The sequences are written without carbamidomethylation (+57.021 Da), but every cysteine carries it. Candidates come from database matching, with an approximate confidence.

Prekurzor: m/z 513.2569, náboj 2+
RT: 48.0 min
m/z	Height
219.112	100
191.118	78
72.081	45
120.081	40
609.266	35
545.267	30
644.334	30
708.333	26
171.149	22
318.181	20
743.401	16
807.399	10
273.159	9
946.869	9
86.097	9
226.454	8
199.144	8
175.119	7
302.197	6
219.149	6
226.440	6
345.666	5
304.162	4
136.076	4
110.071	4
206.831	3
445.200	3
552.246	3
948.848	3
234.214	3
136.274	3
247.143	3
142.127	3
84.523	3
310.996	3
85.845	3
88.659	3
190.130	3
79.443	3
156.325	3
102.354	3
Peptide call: AFVVGTM(ox)ER
Confidence: secure
Elemental formula: C44H72N12O14S; Calculated monoisotopic mass: 1024.5012 Da; Mass error: -1.9 ppm; Bonds covered: 6 of 8; Observed mass: 1024.499 Da; Order not fixed by the main ion series: A1-F2, T6-M7
Peaks accounted for: V immonium (72.081) | F immonium (120.081) | int(VV-CO) (171.149) | y1 (175.119) | a2 (191.118) | int(VV) (199.144) | b2 (219.112) | int(FV-CO) (219.149) | int(FV) (247.143) | y2 (304.162) | b3 (318.181) | y6-H2O++ (345.666) | y5-CH4SO (545.267) | y4 (552.246) | y5 (609.266) | y6-CH4SO (644.334) | y6 (708.333) | y7-CH4SO (743.401) | y7 (807.399)

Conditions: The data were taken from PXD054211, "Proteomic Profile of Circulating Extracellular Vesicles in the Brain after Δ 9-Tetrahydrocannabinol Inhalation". This sample is of Rattus norvegicus origin. Sample conditions: strain: Wistar; material: cerebrospinal fluid extracellular vesicles; extract: size-exclusion EV isolation, RIPA lysis, tryptic digest. Digested with trypsin. Instrument | Q Exactive HF-X.